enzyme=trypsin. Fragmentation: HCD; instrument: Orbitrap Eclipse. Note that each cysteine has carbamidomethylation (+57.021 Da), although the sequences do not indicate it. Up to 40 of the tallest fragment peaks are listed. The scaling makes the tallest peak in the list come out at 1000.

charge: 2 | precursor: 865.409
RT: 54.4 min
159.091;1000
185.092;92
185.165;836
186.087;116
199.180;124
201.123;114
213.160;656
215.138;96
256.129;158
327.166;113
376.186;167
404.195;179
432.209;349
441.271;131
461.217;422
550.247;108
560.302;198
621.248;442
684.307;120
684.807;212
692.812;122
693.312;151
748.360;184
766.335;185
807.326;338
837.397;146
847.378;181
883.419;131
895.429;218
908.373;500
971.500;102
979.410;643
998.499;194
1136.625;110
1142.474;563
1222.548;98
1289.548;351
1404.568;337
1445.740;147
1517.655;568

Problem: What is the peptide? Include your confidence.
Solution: IVLDFYATWCGPCK
How sure: very strong

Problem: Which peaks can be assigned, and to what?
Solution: 159.091 imm. W, 185.165 a_2, 213.160 b_2, 376.186 int(LDF), 404.195 y_3, 441.271 b_4, 461.217 y_4, 621.248 y_5, 807.326 y_6, 908.373 y_7, 979.410 y_8, 1142.474 y_9, 1289.548 y_10, 1404.568 y_11, 1517.655 y_12

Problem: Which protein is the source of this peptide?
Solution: Thioredoxin-1 (dhd, P47938), residues 22 to 35.

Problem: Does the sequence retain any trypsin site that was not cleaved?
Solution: None were missed.